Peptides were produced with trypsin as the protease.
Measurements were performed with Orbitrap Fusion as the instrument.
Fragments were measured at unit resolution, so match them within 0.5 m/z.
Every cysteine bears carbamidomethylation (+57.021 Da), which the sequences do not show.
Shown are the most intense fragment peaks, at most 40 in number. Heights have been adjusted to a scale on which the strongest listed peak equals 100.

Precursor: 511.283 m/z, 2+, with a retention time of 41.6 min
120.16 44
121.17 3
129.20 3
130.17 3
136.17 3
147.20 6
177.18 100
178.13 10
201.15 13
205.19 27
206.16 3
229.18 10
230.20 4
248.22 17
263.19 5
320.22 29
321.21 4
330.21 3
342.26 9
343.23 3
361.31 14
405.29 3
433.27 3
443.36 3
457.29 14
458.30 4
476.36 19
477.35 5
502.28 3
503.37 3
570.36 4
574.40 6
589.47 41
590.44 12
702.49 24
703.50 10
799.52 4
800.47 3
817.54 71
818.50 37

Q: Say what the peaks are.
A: 147.20 = y1 +K, 248.22 = y2 +T, 361.31 = y3 +L, 476.36 = y4 +D, 589.47 = y5 +L, 702.49 = y6 +I, 817.54 = y7 +D, 205.19 = b2 +GF, 320.22 = b3 +D, 433.27 = b4 +I, 129.20 = y1-H2O, 799.52 = y7-H2O, 177.18 = a2, 405.29 = a4, 120.16 = imm F, 477.35 = y4 13C, 590.44 = y5 13C, 703.50 = y6 13C, 818.50 = y7 13C

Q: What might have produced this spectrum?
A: GFDILDLTK
ID confidence: 0.99

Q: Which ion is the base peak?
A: That peak, m/z 177.18, is a2: the first 2 residues (GF), charge 1+, minus CO.

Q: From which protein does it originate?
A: Citrate synthase (Nmar_1099, A9A4L7), residues 32 to 40.

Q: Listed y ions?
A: y1, y2, y3, y4, y5, y6 and y7.